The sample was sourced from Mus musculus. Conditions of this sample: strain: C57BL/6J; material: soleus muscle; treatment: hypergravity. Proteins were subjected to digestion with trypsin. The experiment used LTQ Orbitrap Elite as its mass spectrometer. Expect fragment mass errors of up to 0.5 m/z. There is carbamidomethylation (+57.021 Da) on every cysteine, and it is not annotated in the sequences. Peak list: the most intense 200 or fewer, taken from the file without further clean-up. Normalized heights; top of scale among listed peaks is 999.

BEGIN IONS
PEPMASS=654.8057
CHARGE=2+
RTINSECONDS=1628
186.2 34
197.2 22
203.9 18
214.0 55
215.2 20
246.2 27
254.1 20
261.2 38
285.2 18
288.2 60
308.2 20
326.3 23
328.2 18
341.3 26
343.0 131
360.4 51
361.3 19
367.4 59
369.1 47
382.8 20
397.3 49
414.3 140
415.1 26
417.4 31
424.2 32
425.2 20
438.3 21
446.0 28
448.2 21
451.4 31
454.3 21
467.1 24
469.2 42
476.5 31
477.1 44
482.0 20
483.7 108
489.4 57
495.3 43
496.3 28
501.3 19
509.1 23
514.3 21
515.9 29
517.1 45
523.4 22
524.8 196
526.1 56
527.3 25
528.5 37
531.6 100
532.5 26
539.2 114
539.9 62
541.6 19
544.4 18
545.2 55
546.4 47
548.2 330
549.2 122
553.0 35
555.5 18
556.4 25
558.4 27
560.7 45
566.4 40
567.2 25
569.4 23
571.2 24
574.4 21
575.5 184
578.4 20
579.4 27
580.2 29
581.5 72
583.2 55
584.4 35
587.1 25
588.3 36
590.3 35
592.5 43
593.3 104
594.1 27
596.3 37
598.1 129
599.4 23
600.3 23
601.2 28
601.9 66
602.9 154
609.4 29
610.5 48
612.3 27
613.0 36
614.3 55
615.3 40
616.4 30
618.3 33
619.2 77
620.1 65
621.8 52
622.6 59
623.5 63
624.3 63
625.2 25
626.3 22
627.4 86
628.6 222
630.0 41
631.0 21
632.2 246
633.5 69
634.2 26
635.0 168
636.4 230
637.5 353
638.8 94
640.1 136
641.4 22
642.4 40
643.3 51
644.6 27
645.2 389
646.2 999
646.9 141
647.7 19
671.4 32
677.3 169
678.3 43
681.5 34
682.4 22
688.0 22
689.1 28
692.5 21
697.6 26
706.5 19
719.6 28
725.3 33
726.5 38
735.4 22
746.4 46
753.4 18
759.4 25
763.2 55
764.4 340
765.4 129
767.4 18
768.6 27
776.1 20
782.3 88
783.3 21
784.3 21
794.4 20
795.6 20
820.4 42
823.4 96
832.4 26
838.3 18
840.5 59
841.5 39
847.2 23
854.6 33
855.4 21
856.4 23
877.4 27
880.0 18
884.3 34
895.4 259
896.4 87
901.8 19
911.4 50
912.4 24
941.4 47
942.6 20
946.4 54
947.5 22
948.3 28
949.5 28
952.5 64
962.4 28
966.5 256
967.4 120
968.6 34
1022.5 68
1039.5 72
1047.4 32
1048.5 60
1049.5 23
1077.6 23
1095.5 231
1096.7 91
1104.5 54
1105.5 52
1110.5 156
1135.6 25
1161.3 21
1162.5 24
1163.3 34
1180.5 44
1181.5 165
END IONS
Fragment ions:
  214.0 b2
  343.0 b3
  414.3 b4
  415.1 b4+i
  483.7 y9^2
  539.2 y10-18^2
  545.2 b5
  548.2 y10^2
  598.1 y11^2
  632.2 b6
  646.2 precursor-18^2
  677.3 y6
  678.3 y6+i
  746.4 y7-18
  764.4 y7
  765.4 y7+i
  877.4 y8-18
  895.4 y8
  896.4 y8+i
  966.5 y9
  967.4 y9+i
  1095.5 y10
  1096.7 y10+i
  1162.5 b11
First choice: NVEAMSGMEGRK
Confidence: firm
Molecular formula: C51H89N17O19S2 | Calculated monoisotopic mass: 1307.5962 Da | Precursor error: +0.5 ppm | Backbone bonds with an ion: 7 of 11 | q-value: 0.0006 | Protein match: Troponin I, slow skeletal muscle (Tnni1, Q9WUZ5) | Residues: 164-175 | Organism: Mus musculus | Measured neutral mass: 1307.597 Da